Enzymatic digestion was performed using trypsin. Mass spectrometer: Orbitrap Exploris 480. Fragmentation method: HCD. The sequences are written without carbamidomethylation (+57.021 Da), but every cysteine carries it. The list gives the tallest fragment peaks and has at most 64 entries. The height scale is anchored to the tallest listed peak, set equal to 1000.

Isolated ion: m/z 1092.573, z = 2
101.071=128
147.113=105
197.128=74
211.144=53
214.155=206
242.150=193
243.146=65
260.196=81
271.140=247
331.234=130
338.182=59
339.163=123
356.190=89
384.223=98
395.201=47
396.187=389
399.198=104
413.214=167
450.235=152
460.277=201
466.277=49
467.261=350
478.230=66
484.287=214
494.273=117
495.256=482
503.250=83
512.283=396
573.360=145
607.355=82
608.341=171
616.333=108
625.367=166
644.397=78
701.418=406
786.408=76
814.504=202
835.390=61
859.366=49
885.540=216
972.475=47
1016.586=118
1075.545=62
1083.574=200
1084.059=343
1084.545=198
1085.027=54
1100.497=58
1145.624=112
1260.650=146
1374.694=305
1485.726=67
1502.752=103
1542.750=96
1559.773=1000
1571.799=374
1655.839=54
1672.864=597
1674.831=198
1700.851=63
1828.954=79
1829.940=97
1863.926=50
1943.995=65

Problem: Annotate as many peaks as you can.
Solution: 101.07 [a1], 147.11 [y1], 214.16 [a2], 242.15 [b2], 260.20 [y2], 271.14 [internal NGV], 331.23 [y3], 338.18 [b3-H2O], 339.16 [b3-NH3], 356.19 [b3], 384.22 [internal INGV], 395.20 [b4-H2O], 396.19 [b4-NH3], 413.21 [b4], 460.28 [y4], 484.29 [a5], 494.27 [b5-H2O], 495.26 [b5-NH3], 512.28 [b5], 573.36 [y5], 607.36 [b6-H2O], 608.34 [b6-NH3], 625.37 [b6], 644.40 [y6], 701.42 [y7], 814.50 [y8], 885.54 [y9], 1016.59 [y10], 1083.57 [precursor-H2O++], 1084.06 [precursor-NH3++], 1145.62 [y11], 1260.65 [y12], 1374.69 [y13], 1485.73 [y14-NH3], 1502.75 [y14], 1542.75 [y15-NH3], 1559.77 [y15], 1655.84 [y16-NH3], 1672.86 [y16], 1828.95 [y18]

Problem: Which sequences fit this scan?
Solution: QINGVIGQNDEMALGAIEAIK (confident, 99%)

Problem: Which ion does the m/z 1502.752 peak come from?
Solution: m/z 1502.752 is assigned as y14, that is, the last 14 residues (QNDEMALGAIEAIK), charge 1+.

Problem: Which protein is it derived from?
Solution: Solute-binding component of ABC transporter (RL1747, Q1MIG8, Rhizobium johnstonii), residues 209 to 229; number of other genes with the same peptide: 2.

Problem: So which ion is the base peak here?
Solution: m/z: 1559.773 | Ion: y15 | Description: the last 15 residues (GQNDEMALGAIEAIK), charge 1+

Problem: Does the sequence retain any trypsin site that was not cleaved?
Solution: Missed sites: 0.